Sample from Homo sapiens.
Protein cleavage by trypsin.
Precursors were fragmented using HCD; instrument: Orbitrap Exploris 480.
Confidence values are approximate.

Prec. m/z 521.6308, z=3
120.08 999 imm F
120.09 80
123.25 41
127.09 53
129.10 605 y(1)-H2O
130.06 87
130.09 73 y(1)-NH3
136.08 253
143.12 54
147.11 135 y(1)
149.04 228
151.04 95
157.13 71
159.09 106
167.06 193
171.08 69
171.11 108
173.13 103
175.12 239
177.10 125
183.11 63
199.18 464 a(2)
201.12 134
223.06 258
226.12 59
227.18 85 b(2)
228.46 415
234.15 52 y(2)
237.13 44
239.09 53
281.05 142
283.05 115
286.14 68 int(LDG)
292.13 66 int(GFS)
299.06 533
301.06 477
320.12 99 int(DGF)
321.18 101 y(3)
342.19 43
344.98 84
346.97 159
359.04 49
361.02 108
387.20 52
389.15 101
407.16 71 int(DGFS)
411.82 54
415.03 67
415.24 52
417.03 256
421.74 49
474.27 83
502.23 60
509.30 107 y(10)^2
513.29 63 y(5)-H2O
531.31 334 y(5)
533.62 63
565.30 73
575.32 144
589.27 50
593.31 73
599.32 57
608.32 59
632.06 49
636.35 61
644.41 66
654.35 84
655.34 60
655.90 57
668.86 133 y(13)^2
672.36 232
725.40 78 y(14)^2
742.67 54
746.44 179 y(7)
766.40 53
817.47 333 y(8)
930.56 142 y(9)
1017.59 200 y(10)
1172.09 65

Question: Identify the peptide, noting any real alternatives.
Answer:
#1 ILDGFSLASKPLSSK | 0.99

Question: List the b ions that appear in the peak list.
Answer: b2.

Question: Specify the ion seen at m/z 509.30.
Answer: The ion at m/z 509.30 is y(10)^2, corresponding to the last 10 residues (SLASKPLSSK), charge 2+.

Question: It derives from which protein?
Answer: G patch domain-containing protein 1 (GPATCH1, Q9BRR8), residues 345 to 359.